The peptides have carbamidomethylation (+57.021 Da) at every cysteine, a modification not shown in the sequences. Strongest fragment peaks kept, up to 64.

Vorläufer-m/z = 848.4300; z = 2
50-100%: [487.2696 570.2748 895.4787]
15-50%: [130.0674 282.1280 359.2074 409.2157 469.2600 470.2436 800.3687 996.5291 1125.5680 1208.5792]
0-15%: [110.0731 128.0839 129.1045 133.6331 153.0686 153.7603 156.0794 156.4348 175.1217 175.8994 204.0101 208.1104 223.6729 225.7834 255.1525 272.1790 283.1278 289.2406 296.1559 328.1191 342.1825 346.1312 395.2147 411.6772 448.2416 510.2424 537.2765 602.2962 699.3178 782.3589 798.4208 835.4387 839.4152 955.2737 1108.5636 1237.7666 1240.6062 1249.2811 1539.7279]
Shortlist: {"RWIDETPPVDQPSR": 0.99}
Mods: none | Precursor mass error: +4.6 ppm | Intensity explained: 55%
Assigned peaks: [(175.12, "y1+"), (328.12, "DET-H2O internal"), (342.18, "y3-NH3+"), (346.13, "DET internal"), (359.21, "y3+"), (409.22, "PPVD internal"), (448.24, "y8++"), (469.26, "y4-H2O+"), (470.24, "y4-NH3+"), (487.27, "y4+"), (537.28, "PPVDQ internal"), (602.30, "y5+"), (798.42, "y7+"), (895.48, "y8+"), (996.53, "y9+"), (1125.57, "y10+"), (1240.61, "y11+")]

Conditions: The analysed material came from Homo sapiens. Ions fragmented via HCD.